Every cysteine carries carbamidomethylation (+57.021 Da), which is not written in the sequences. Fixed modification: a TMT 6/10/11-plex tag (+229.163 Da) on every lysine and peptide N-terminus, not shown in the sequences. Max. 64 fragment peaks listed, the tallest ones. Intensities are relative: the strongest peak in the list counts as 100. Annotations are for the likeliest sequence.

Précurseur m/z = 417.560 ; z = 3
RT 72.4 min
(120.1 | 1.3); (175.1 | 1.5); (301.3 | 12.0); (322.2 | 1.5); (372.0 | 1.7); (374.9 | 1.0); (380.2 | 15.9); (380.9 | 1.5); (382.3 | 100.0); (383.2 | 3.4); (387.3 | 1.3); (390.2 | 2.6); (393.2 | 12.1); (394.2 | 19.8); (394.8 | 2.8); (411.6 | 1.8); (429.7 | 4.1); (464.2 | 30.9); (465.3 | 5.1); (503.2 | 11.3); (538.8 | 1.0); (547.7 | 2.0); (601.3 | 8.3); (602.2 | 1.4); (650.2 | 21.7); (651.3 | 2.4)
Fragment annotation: 175.1 [y1] | 393.2 [y3] | 464.2 [y4] | 601.3 [y5] | 301.3 [y5^2] | 390.2 [b1] | 503.2 [b2] | 650.2 [b3] | 394.2 [b4^2] | 429.7 [b5^2] | 120.1 [immonium F] | 602.2 [y5 13C] | 651.3 [b3 13C]
Sequence: CLFHAAFR (almost certain, 99%)
Intensity explained: 48%
From protein: Long chain acyl-CoA synthetase 7 (PAPYR_5786, A0ABQ8UL13)
Protein positions: 370-377
Measured neutral mass: 1249.658 Da

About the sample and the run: Source organism: Paratrimastix pyriformis. Conditions of this sample: material: cells; tmt channels: differential centrifugation subcellular fractions (LOPIT). For digestion, trypsin was used. Spectra from Orbitrap Fusion, fragmentation method CID. Fragments were measured at unit resolution, so match them within 0.5 m/z.